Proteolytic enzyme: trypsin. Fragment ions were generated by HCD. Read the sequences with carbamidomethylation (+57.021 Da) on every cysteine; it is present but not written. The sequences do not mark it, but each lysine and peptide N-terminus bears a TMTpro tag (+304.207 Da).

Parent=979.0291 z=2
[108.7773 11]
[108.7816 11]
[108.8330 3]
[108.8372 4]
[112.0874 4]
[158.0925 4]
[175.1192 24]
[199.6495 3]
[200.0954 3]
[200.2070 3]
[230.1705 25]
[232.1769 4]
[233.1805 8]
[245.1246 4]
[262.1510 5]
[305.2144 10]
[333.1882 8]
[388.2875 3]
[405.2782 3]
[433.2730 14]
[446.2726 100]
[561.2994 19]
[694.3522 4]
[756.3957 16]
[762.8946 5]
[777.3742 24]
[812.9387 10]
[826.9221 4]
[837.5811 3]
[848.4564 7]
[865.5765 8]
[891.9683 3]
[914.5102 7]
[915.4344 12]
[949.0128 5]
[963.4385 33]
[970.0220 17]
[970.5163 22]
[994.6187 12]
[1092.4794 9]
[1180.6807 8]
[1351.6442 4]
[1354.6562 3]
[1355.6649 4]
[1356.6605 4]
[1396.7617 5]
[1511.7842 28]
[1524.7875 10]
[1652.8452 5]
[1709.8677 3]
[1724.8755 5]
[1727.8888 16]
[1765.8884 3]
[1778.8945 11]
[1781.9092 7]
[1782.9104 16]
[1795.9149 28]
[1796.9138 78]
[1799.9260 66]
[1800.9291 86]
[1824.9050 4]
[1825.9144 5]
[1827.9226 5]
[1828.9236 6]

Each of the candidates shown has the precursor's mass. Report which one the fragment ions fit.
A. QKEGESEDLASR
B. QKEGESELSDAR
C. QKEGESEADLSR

A
Match counts for b and y ions: 20 for A, 14 for B and 16 for C.

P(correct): 99%
Fragment assignments: 446.2726 y4, 963.4385 y9, 1511.7842 b8, 175.1192 y1, 777.3742 y7, 970.5163 p-NH3^2, 561.2994 y5, 970.0220 p-H2O^2, 756.3957 b8^2, 433.2730 b1, 994.6187 b3, 812.9387 b9^2, 305.2144 cleaved tag, 1524.7875 y11, 1092.4794 y10, 333.1882 y3, 1180.6807 b5, 865.5765 b2, 848.4564 b10^2, 262.1510 y2, 762.8946 y11^2, 1396.7617 b7, 245.1246 y2-NH3, 112.0874 Imm-R-NH3, 158.0925 y1-NH3, 891.9683 b11^2, 837.5811 a2, 405.2782 a1